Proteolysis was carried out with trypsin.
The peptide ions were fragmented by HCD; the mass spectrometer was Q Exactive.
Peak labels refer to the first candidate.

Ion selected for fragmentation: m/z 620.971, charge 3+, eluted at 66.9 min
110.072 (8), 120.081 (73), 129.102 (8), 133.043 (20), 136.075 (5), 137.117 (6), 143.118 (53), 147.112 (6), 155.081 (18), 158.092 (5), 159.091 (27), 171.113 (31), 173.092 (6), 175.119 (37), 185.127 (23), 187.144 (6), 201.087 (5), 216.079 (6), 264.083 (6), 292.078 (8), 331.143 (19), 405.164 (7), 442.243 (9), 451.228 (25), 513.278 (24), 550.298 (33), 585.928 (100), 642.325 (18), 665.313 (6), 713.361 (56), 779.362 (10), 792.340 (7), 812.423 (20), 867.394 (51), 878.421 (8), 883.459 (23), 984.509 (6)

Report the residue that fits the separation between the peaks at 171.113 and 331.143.
Peak-to-peak difference 160.030; matches cysteine (C) with carbamidomethylation, residue mass 160.031.

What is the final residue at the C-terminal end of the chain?
Arginine, R.

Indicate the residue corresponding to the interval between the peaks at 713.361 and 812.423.
The peaks are 99.062 apart, matching valine (V) with residue mass 99.068.

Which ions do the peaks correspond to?
185.127 y1 +R[Label:13C(6)15N(4)], 442.243 y3 +WA, 513.278 y4 +A, 642.325 y5 +E, 713.361 y6 +A, 812.423 y7 +V, 883.459 y8 +A, 984.509 y9 +T, 171.113 b2 +AV, 331.143 b3 +C[Carbamidomethyl], 143.118 a2, 405.164 int(C[Carbamidomethyl]ML), 133.043 imm. C(cam), 159.091 imm. W

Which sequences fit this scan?
AVC[Carbamidomethyl]MLSNTTAVAEAWAR[Label:13C(6)15N(4)] [high, 99%]

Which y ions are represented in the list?
y1, y3, y4, y5, y6, y7, y8 and y9.

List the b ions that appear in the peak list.
b2 and b3.

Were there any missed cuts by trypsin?
There are none.